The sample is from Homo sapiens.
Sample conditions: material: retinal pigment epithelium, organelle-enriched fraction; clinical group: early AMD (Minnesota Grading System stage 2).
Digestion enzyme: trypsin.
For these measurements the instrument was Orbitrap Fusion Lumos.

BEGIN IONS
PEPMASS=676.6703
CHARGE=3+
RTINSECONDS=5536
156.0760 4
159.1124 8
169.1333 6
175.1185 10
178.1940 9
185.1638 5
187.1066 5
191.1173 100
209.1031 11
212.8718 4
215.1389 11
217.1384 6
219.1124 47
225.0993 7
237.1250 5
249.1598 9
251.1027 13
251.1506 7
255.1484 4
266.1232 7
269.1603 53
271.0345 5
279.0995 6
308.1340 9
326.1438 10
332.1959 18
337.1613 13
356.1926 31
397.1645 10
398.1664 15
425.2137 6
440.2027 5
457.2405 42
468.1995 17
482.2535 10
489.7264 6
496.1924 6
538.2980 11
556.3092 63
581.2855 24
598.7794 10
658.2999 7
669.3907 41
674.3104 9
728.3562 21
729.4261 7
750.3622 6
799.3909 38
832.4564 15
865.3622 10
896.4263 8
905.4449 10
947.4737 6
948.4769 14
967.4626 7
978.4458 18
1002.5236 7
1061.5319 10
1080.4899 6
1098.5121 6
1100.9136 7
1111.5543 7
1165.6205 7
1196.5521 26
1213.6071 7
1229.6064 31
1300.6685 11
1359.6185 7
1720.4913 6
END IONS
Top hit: AFLMQHAPANDYLVTSHI [firm, 99%]
Modified residues: none | Molecular formula: C92H138N24O26S | Calculated monoisotopic mass: 2026.9935 Da | Mass error: -2.2 ppm | Backbone bonds with an ion: 12 of 17 | Organism: Homo sapiens | Precursor neutral mass: 2026.989 Da | Order taken from the database: A1-F2, M4-H6, P8-A9, H17-I18
Peak identities: 191.1173 -> a2, 209.1031 -> int HA, 219.1124 -> b2, 225.0993 -> int SH, 251.1027 -> int DY-28, 251.1506 -> y2-18, 266.1232 -> int QH, 269.1603 -> y2, 279.0995 -> int DY, 308.1340 -> int TSH-18, 326.1438 -> int TSH, 332.1959 -> b3, 337.1613 -> int QHA, 356.1926 -> y3, 397.1645 -> int MQH, 398.1664 -> int PAND, 425.2137 -> int VTSH, 457.2405 -> y4, 468.1995 -> int MQHA, 538.2980 -> y5-18, 556.3092 -> y5, 598.7794 -> b11^2, 669.3907 -> y6, 674.3104 -> int PANDYL, 728.3562 -> b6, 799.3909 -> b7, 832.4564 -> y7, 905.4449 -> y16^2, 947.4737 -> y8, 1061.5319 -> y9, 1196.5521 -> b11, 1229.6064 -> y11, 1300.6685 -> y12, 1359.6185 -> b12